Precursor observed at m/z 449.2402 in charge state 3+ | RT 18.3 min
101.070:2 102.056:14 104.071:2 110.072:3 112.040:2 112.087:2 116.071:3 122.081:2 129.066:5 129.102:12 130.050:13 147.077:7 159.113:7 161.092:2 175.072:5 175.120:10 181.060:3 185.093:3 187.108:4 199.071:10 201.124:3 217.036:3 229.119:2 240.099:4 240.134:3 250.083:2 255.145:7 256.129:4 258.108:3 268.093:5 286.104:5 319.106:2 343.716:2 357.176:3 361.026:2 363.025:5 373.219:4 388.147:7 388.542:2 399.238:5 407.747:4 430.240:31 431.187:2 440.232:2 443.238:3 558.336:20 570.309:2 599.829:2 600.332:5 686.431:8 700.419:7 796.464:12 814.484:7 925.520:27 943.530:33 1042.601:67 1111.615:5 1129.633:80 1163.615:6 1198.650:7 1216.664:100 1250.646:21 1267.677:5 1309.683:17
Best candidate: (+42.01)-SSSVEQKKGPTR (99%)
Chemical formula: C55H96N18O21
Monoisotopic mass: 1344.6997 Da
Error: -0.7 ppm
Intensity explained: 77%
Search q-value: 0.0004
Order taken from the database: P10-T11
Fragment ions: 1216.664 y11 | 1129.633 y10 | 1042.601 y9 | 943.530 y8 | 430.240 y4 | 925.520 y8-18 | 558.336 y5 | 102.056 a1 | 130.050 b1 | 199.071 b2-18 | 175.120 y1 | 686.431 y6 | 1198.650 y11-18 | 147.077 internal SS-28 | 159.113 internal SV-28 | 814.484 y7 | 1111.615 y10-18 | 399.238 y7-17^2 | 286.104 b3-18 | 175.072 internal SS | 256.129 internal GPT | 373.219 y3 | 240.099 internal EQ-18 | 187.108 internal SV | 407.747 y7^2 | 258.108 internal EQ | 443.238 parent-18^3 | 357.176 internal VEQ | 201.124 internal VE-28 | 229.119 internal VE | 599.829 y11-18^2 | 343.716 y6^2 | 101.070 imm. Q | 112.087 imm. R-17

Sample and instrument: The analysed material came from Homo sapiens. Sample conditions: extract: MHC class I immunoprecipitated peptides. Enzyme field: none; sample not digested. Data were collected on orbitrap.